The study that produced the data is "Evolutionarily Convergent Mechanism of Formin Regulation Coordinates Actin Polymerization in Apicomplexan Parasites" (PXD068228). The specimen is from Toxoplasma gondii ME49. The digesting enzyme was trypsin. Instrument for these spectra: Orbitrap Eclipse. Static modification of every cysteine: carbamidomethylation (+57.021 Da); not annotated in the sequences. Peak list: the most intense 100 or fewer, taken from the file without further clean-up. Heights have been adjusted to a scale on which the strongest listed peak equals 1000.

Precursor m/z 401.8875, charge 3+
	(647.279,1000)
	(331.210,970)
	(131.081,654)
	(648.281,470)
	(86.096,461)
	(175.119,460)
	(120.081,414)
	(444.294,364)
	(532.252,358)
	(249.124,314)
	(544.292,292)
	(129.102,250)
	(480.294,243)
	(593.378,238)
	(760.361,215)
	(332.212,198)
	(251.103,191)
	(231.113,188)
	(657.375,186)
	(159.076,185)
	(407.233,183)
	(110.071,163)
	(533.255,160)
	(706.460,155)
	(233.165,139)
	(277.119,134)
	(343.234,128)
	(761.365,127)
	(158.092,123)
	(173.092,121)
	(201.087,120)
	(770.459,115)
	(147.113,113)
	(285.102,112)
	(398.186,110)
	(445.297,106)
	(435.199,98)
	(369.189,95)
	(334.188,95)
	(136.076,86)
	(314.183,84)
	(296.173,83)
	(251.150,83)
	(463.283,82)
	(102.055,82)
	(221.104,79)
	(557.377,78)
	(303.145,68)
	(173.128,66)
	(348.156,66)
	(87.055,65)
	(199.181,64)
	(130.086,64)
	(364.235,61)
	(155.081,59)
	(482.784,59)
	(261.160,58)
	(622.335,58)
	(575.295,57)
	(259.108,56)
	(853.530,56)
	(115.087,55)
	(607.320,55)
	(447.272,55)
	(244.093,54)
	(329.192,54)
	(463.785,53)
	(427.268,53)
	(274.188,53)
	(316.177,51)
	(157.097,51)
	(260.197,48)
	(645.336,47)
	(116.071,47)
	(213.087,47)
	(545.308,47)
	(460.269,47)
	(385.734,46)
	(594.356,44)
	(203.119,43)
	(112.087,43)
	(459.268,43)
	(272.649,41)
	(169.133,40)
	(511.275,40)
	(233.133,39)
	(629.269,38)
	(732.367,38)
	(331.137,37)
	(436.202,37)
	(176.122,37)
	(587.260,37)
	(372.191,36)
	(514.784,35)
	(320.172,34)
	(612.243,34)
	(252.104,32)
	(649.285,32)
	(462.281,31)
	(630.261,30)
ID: DYRPDLLGVR, probability 99%
Calculated monoisotopic mass: 1202.6408 Da
Precursor mass error: -0.1 ppm
Bond coverage: 8 of 9
Source protein: Small ribosomal subunit protein mS29 (TGME49_310118, S8GCU6)
Protein positions: 478-487
Taxon: Toxoplasma gondii
Residues the ladder does not order: D1-Y2
Peak assignments:
647.279: b5
331.210: y3
648.281: b5 iso1
86.096: immonium L/I
175.119: y1
444.294: y4
532.252: b4
760.361: b6
332.212: y3 iso1
251.103: a2
533.255: b4 iso1
761.365: b6 iso1
158.092: y1-NH3
445.297: y4 iso1
435.199: b3
369.189: internal RPD
136.076: immonium Y
314.183: y3-NH3
463.283: y8++
557.377: y5
463.785: y8++ iso1
427.268: y4-NH3
274.188: y2
112.087: immonium R-NH3
629.269: b5-H2O
732.367: a6
436.202: b3 iso1
176.122: y1 iso1
252.104: a2 iso1
649.285: b5 iso2